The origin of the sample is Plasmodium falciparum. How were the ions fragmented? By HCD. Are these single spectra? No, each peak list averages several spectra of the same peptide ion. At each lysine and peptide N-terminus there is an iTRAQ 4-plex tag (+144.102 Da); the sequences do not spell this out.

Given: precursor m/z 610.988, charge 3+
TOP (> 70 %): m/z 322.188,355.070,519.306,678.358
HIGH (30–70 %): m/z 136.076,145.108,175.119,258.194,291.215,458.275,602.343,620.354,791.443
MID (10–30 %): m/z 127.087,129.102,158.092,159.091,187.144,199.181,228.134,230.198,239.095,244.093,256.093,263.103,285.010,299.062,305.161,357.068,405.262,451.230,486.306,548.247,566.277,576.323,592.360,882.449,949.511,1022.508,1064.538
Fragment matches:
y5: 678.358
y2: 322.188
b3: 519.306
b4-H2O: 602.343
b4: 620.354
y1: 175.119
b1: 258.194
whole tag: 145.108
y6: 791.443
b2: 405.262
y2-NH3: 305.161
y1-NH3: 158.092
b6: 882.449
y8: 949.511
internal LN: 228.134
y4-NH3: 548.247
internal NE: 244.093
y9: 1064.538
b8-H2O: 1022.508
y3: 451.230
a1: 230.198
internal FD: 263.103
a4: 592.360
Proposed sequence: LFNTFDGTLLNEFR
Certainty: high, 99%
Modifications: only the fixed ones
Chemical formula: C82[13C]3H127N20[15N]O24
Theoretical neutral mass: 1829.9434 Da
Explained intensity: 65%